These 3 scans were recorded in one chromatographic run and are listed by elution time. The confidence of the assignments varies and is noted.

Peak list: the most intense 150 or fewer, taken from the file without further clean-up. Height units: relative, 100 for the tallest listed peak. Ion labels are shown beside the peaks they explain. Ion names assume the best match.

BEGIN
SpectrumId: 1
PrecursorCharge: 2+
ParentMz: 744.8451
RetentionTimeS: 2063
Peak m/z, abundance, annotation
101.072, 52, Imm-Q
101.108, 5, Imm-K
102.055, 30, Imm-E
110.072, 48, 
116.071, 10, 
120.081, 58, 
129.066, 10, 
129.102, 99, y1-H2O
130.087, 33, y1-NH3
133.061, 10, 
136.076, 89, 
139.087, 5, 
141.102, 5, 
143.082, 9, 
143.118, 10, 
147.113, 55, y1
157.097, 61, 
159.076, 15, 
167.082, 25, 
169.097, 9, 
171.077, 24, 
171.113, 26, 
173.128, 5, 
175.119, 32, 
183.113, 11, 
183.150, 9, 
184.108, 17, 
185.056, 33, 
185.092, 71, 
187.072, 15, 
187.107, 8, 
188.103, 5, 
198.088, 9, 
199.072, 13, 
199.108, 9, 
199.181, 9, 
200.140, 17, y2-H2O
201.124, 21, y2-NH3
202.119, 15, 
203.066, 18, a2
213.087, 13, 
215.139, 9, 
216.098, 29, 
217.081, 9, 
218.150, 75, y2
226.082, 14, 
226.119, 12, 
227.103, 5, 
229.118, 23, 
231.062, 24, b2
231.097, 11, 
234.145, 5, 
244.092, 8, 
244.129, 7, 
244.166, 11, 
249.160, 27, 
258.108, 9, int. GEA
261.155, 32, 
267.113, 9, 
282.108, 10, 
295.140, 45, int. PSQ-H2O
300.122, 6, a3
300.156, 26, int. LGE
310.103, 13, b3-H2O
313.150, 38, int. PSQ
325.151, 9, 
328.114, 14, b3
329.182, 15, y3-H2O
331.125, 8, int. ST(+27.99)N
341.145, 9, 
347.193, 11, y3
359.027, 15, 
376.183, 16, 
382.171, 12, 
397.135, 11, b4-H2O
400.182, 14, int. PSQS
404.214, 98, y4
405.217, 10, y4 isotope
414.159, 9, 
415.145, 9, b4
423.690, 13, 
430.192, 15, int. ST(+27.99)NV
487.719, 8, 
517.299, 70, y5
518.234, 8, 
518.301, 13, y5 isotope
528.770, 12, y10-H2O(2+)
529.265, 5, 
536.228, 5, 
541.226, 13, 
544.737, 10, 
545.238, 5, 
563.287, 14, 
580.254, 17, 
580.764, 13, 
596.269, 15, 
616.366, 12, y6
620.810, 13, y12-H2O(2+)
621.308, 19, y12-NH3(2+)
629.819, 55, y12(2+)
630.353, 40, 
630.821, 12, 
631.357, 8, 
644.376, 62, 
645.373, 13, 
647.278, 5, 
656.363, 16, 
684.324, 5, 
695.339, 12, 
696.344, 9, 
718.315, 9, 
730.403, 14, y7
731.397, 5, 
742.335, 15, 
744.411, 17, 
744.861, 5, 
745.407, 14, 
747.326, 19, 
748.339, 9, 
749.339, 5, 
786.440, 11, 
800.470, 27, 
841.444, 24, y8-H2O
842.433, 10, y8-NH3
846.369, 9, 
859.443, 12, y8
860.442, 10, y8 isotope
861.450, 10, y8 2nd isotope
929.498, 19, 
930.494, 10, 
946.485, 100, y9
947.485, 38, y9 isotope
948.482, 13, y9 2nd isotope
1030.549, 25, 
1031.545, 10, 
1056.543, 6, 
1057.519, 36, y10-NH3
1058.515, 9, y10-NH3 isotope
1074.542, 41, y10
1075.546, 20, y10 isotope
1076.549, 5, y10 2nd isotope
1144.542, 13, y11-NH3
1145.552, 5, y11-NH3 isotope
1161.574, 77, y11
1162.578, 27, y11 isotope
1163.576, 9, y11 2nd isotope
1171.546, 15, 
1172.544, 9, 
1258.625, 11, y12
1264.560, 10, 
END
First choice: DDPSQST(+27.99)NVLGEAK, probability 0.75 / DDPSQS(+27.99)TNVLGEAK, probability 0.15

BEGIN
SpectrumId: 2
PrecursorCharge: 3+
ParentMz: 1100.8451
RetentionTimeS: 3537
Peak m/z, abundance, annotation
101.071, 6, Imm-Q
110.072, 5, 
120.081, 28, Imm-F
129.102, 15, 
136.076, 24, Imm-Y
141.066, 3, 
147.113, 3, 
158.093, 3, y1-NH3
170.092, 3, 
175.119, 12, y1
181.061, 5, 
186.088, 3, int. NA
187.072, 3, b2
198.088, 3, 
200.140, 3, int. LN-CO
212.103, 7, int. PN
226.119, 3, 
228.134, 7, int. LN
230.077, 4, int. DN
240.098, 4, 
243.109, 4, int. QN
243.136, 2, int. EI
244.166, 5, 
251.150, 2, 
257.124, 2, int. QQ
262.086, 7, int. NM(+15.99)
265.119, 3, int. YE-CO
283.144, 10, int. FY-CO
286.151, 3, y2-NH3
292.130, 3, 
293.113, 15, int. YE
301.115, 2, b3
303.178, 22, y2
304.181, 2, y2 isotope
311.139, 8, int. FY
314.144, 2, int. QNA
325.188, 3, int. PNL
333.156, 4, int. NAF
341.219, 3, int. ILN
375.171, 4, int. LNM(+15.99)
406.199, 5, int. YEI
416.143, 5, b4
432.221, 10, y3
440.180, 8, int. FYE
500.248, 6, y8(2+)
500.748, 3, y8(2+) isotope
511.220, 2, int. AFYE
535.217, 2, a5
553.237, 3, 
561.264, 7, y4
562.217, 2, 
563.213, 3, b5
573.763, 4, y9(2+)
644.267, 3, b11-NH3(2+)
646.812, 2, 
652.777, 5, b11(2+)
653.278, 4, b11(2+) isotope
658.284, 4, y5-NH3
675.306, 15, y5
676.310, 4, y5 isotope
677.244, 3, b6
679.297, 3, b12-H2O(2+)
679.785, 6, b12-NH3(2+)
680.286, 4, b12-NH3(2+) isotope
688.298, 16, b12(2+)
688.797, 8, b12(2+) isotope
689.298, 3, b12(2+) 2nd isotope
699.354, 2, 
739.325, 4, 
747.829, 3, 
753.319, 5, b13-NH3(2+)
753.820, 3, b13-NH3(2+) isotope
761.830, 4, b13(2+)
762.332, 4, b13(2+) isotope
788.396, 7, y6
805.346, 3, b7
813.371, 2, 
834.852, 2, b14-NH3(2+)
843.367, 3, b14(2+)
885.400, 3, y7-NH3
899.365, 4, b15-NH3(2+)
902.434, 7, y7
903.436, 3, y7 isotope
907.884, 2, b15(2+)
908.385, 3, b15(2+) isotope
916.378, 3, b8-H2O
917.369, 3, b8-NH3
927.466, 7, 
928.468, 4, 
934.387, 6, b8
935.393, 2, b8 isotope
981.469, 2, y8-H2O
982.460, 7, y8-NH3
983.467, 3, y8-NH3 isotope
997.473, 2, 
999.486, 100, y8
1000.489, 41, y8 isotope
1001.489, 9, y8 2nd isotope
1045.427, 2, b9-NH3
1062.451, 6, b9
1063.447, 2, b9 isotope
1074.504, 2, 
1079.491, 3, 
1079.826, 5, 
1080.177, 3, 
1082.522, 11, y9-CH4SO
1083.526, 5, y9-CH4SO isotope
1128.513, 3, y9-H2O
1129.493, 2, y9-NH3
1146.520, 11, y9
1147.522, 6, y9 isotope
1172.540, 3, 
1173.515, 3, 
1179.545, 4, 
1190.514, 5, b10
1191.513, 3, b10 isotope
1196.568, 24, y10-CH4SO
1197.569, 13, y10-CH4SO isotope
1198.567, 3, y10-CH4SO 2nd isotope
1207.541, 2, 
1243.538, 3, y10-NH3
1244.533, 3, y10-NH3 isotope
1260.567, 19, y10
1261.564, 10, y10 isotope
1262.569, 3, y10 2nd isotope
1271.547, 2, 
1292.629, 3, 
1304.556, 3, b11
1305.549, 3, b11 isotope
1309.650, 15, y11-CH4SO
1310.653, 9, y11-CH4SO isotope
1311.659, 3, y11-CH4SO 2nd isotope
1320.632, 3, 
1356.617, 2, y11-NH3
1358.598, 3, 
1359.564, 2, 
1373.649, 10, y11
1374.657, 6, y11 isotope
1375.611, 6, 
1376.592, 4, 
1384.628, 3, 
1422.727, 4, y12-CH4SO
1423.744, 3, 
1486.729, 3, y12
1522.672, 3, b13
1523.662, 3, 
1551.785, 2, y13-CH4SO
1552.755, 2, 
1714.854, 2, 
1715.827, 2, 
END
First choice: ADNN(+0.98)FNKEQQNAFYEILNM(+15.99)PNLNEEQR, probability 0.90 / ADN(+0.98)NFNKEQQNAFYEILNM(+15.99)PNLNEEQR, probability 0.05

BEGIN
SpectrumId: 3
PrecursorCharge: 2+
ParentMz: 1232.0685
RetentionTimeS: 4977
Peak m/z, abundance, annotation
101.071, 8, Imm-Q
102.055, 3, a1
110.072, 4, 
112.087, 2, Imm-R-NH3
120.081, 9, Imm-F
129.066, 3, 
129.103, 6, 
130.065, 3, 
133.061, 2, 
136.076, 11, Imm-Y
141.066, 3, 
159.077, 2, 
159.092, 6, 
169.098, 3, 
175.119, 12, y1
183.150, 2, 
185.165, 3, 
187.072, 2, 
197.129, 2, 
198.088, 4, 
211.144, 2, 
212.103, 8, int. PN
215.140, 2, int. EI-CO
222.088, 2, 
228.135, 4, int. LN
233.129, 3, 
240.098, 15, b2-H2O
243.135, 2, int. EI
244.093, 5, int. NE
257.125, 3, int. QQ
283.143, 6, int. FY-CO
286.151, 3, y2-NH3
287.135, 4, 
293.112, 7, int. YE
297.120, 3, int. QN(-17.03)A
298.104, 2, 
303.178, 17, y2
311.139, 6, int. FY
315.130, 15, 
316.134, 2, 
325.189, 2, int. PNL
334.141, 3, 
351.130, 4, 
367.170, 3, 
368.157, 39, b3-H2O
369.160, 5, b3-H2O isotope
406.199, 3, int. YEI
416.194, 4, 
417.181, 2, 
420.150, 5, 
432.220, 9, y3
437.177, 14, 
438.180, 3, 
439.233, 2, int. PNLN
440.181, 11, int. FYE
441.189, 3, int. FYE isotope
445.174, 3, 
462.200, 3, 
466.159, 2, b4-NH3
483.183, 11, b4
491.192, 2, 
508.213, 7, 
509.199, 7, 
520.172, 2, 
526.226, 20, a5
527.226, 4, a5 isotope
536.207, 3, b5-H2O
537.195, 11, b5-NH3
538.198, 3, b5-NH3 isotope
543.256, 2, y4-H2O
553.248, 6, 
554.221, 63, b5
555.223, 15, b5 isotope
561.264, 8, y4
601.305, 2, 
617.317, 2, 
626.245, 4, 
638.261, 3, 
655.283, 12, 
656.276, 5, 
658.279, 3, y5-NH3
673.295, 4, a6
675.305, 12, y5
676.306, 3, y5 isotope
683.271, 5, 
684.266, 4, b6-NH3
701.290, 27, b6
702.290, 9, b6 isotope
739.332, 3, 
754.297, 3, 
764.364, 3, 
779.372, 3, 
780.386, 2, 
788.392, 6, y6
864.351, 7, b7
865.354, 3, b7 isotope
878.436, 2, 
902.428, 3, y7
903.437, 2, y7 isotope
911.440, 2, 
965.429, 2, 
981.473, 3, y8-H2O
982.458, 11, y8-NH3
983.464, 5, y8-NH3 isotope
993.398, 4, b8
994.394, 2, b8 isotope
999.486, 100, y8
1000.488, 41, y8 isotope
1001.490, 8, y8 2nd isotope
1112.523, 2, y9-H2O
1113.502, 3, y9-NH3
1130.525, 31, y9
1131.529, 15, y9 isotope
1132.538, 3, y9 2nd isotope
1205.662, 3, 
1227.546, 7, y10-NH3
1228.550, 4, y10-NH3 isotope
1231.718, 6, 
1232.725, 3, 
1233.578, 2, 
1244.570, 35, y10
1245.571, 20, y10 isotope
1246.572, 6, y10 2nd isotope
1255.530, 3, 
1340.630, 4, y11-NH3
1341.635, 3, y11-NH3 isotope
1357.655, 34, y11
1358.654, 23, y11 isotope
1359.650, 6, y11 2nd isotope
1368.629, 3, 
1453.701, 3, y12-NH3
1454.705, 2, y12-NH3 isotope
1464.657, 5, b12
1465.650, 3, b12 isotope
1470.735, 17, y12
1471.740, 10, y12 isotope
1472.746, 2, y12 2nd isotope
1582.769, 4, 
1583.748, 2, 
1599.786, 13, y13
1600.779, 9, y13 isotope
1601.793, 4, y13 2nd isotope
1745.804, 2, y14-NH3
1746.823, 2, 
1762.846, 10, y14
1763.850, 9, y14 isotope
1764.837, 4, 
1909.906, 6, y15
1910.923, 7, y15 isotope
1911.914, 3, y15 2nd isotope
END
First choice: EQQN(-17.03)AFYEILNMPNLNEEQR, probability 0.40 / EQQ(-17.03)NAFYEILNMPNLNEEQR, probability 0.30 / something else, probability 0.30

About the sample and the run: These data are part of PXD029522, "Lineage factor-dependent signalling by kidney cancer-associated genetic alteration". In terms of species, the sample is from Homo sapiens. Conditions of this sample: material: cells; health: clear cell renal cell carcinoma; treatment: anti-PAX8 pull-down. enzyme=trypsin. Fragmentation was carried out by HCD, with Q Exactive as the instrument.